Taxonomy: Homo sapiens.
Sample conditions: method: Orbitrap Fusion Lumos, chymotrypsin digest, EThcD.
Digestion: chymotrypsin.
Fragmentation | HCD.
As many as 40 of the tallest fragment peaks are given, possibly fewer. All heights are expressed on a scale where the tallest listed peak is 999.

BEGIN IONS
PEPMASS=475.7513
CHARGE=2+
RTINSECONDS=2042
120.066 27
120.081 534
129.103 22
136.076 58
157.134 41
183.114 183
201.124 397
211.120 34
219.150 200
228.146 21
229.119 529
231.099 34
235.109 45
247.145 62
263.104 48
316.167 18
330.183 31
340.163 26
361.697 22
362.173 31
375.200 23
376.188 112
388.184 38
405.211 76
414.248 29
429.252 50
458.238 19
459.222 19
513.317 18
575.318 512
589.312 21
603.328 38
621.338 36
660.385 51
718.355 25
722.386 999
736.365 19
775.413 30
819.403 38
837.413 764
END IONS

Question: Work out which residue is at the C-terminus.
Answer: T = threonine.

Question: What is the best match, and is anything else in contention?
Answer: IDFVARET, 99%

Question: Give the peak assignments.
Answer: 120.066: y1 | 120.081: F immonium | 201.124: a2 | 219.150: internal FV-CO | 228.146: internal AR | 229.119: b2 | 231.099: y2-H2O | 235.109: internal DF-CO | 247.145: internal FV | 263.104: internal DF | 361.697: y6 2+ | 362.173: internal DFV | 376.188: b3 | 388.184: y3-NH3 | 405.211: y3 | 458.238: y4-H2O | 459.222: y4-NH3 | 575.318: y5 | 722.386: y6 | 819.403: y7-H2O | 837.413: y7

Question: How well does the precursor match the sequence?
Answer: The deviation from the calculated m/z of 475.7507 is +1.2 ppm.

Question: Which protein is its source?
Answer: Kininogen-1 (KNG1, P01042), residues 319 to 326.

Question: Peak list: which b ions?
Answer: b2 and b3.